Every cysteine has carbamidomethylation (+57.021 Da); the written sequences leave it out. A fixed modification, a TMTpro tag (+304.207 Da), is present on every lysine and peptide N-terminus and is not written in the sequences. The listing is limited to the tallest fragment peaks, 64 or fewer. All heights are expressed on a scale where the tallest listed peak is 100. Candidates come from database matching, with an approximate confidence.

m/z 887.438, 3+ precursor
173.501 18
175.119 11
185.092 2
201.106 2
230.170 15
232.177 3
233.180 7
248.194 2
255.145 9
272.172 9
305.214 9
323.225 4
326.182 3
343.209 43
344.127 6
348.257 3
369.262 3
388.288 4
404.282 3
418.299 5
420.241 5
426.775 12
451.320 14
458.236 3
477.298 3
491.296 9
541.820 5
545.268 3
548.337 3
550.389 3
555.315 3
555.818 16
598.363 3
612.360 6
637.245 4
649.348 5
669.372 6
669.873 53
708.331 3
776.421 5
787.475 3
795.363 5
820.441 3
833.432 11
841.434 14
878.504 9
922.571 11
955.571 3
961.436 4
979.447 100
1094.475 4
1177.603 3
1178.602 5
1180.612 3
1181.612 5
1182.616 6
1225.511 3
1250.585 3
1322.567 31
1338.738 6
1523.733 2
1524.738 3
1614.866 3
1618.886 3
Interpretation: KDEELDPMDPSSYSDAPR - 0.99
Modifications: only the fixed ones | Elemental formula: C101[13C]14H180N24[15N]4O41S | Share of listed intensity explained: 65% | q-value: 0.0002 | Source protein: Polyglutamine-binding protein 1 (Pqbp1, Q6PCT5) | Residues: 195-212 | Protein's organism: Rattus norvegicus
Identified fragments:
173.501 18 unknown
175.119 11 y1
185.092 2 internal PS
201.106 2 unknown
230.170 15 unknown
232.177 3 unknown
233.180 7 unknown
248.194 2 unknown
255.145 9 y2-NH3
272.172 9 y2
305.214 9 whole tag
323.225 4 unknown
326.182 3 y3-NH3
343.209 43 y3
344.127 6 internal DPM
348.257 3 unknown
369.262 3 b1++
388.288 4 unknown
404.282 3 unknown
418.299 5 unknown
420.241 5 unknown
426.775 12 b2++
451.320 14 unknown
458.236 3 y4
477.298 3 unknown
491.296 9 b3++
541.820 5 unknown
545.268 3 y5
548.337 3 unknown
550.389 3 unknown
555.315 3 unknown
555.818 16 b4++
598.363 3 unknown
612.360 6 b5++
637.245 4 internal PSSYSD
649.348 5 unknown
669.372 6 unknown
669.873 53 b6++
708.331 3 y6
776.421 5 unknown
787.475 3 unknown
795.363 5 y7
820.441 3 unknown
833.432 11 unknown
841.434 14 b9++
878.504 9 unknown
922.571 11 unknown
955.571 3 unknown
961.436 4 y9-H2O
979.447 100 y9
1094.475 4 y10
1177.603 3 unknown
1178.602 5 unknown
1180.612 3 unknown
1181.612 5 unknown
1182.616 6 unknown
1225.511 3 y11
1250.585 3 unknown
1322.567 31 y12
1338.738 6 b6
1523.733 2 unknown
1524.738 3 unknown
1614.866 3 unknown
1618.886 3 unknown

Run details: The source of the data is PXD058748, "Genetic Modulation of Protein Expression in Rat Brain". Organism(s): Rattus norvegicus. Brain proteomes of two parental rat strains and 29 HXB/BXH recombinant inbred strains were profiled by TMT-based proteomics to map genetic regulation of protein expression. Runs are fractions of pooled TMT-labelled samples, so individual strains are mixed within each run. The sample: material: whole brain. The sample was digested using trypsin. Recorded with HCD fragmentation (instrument: Orbitrap Fusion).